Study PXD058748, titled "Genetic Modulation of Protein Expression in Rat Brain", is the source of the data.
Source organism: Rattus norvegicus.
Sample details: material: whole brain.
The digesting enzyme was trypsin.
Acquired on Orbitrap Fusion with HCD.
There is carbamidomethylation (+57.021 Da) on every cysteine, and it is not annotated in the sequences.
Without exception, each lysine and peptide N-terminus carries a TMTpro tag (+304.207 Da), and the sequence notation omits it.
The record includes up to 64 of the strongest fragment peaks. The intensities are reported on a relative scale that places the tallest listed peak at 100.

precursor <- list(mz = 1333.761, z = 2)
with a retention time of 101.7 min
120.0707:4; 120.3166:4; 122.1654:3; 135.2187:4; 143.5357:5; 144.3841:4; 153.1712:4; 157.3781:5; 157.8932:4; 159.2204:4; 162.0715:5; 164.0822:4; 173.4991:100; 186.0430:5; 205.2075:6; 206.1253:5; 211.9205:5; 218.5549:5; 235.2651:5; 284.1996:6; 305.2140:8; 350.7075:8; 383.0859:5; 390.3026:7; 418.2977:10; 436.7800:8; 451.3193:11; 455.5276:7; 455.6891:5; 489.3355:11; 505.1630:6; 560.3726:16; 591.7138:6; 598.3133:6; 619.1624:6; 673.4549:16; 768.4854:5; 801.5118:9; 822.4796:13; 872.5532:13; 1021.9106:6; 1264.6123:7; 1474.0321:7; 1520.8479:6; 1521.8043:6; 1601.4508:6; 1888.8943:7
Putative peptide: IAALQAFADQLIAVDHYAK 90%
Calculated monoisotopic mass: 2665.5089 Da; Explained intensity: 28%; Precursor neutral mass: 2665.507 Da; Order not fixed by the main ion series: F7-D15, H16-A18
Assigned peaks: 305.2140 is intact tag; 390.3026 is a1; 418.2977 is b1; 451.3193 is y1; 489.3355 is b2; 560.3726 is b3; 673.4549 is b4; 801.5118 is b5; 822.4796 is y4; 872.5532 is b6